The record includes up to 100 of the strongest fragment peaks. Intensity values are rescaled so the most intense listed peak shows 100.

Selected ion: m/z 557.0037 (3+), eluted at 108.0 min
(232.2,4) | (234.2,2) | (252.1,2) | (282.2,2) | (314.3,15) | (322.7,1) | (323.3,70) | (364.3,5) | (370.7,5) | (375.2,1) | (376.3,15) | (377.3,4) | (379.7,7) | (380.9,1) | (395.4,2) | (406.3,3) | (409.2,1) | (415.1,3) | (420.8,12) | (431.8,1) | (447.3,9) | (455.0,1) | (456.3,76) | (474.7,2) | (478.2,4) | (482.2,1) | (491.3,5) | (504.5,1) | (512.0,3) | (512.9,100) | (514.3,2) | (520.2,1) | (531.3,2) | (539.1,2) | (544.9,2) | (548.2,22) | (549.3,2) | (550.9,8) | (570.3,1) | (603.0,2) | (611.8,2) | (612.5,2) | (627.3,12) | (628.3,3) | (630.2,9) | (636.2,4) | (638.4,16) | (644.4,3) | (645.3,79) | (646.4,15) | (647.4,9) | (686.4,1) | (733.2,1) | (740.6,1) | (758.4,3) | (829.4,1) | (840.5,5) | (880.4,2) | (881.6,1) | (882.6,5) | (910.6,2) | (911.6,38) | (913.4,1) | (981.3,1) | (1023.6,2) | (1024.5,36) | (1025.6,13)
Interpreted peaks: 376.3 [y1], 447.3 [y2], 548.2 [y3], 645.3 [y4], 323.3 [y4 2+], 758.4 [y5], 379.7 [y5 2+], 415.1 [y6 2+], 630.2 [b4], 840.5 [b6], 420.8 [b6 2+], 911.6 [b7], 456.3 [b7 2+], 1024.5 [b8], 512.9 [b8 2+], 406.3 [y6-H2O 2+], 638.4 [b11-H2O 2+], 627.3 [y10 2+ or y4-H2O], 377.3 [y1 isotope], 549.3 [y3 isotope], 646.4 [y4 isotope], 1025.6 [b8 isotope]
Assignment: (tmt)-GEDVPIALPTAK(tmt) (99%)
Elemental formula: C70[13C]8H131N15[15N]2O22; Matched intensity: 82%; Cleavages seen: 7 of 11; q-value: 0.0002; Protein match: GPI anchored protein (PAPYR_1979, A0ABQ8UQH4); Position in protein: 540-551; Species: Paratrimastix pyriformis; Order not shown by the fragments: G1-V4, P5-I6

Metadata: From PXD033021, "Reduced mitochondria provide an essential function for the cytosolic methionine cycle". The sample was sourced from Paratrimastix pyriformis. Digestion was done with trypsin. Fragmentation by CID; spectra measured on Orbitrap Fusion. The fragment scans are low resolution (about ±0.5 m/z).